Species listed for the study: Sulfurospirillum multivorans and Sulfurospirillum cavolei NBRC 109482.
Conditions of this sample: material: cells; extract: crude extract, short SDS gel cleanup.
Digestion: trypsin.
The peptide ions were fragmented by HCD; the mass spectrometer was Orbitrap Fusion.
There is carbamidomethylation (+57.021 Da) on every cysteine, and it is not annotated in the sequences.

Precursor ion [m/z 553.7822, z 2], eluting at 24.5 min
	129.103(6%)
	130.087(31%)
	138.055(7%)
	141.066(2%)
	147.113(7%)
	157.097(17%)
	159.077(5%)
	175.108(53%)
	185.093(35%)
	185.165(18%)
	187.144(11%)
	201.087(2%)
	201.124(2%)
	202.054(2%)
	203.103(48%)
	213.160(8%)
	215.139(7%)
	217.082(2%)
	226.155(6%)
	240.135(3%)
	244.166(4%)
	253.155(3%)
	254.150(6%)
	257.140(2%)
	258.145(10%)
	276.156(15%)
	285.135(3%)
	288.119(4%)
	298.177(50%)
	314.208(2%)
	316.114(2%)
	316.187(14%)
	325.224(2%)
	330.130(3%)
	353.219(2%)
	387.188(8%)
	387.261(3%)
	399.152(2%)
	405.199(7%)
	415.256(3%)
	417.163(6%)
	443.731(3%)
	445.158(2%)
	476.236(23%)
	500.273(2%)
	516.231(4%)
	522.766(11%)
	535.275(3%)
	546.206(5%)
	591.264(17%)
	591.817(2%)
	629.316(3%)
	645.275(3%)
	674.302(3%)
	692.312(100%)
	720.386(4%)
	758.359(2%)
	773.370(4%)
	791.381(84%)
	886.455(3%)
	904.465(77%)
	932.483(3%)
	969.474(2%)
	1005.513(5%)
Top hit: TTLVTDAEEK
Certainty: almost certain
Monoisotopic mass: 1105.5503 Da
Precursor error: -0.4 ppm
Taxon: Sulfurospirillum multivorans
Ion assignments: 129.103: y1-H2O; 130.087: y1-NH3; 147.113: y1; 175.108: a2; 185.093: b2-H2O; 185.165: int. LV-CO; 187.144: int. TL-CO; 201.087: int. AE; 201.124: int. VT; 203.103: b2; 213.160: int. LV; 215.139: int. TL; 217.082: int. TD; 258.145: y2-H2O; 276.156: y2; 288.119: int. TDA; 298.177: b3-H2O; 314.208: int. TLV; 316.114: int. DAE; 316.187: b3; 330.130: int. AEE; 387.188: y3-H2O; 387.261: a4; 405.199: y3; 415.256: b4; 417.163: int. TDAE; 443.731: y8-H2O++; 445.158: int. DAEE; 476.236: y4; 591.264: y5; 674.302: y6-H2O; 692.312: y6; 773.370: y7-H2O; 791.381: y7; 886.455: y8-H2O; 904.465: y8; 1005.513: y9